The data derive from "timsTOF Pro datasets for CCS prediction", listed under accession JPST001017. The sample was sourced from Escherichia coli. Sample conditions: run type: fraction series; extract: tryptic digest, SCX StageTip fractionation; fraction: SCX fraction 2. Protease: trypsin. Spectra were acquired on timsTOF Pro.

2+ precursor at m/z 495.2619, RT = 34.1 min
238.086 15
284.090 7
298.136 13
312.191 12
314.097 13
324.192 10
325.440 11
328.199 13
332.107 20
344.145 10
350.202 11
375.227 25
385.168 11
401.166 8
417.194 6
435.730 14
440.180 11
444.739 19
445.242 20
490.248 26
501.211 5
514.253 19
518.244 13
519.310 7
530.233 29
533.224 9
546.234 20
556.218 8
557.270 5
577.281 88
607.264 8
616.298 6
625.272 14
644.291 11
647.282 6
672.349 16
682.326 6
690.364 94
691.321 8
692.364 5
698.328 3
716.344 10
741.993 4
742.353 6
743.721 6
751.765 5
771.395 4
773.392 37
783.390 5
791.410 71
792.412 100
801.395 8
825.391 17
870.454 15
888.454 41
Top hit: TPTISDEVK 99%
PTMs: none; Precursor error: +1.6 ppm; Explained intensity: 57%; Cleavages seen: 6 of 8; Source protein: Outer membrane lipoprotein Blc (blc, P0A902); Protein positions: 144-152; Observed mass: 988.509 Da; Order not fixed by the main ion series: E7-K9
Matched peaks: {"312.191": "internal PTI", "314.097": "internal SDE-H2O", "332.107": "internal SDE", "344.145": "internal DEV", "375.227": "y(3)", "417.194": "internal TISD", "435.730": "y(8)-H2O²⁺", "444.739": "y(8)²⁺", "445.242": "y(8)²⁺ isotope", "490.248": "y(4)", "514.253": "internal PTISD", "577.281": "y(5)", "672.349": "y(6)-H2O", "690.364": "y(6)", "773.392": "y(7)-H2O", "791.410": "y(7)", "825.391": "b(8)-H2O", "870.454": "y(8)-H2O", "888.454": "y(8)"}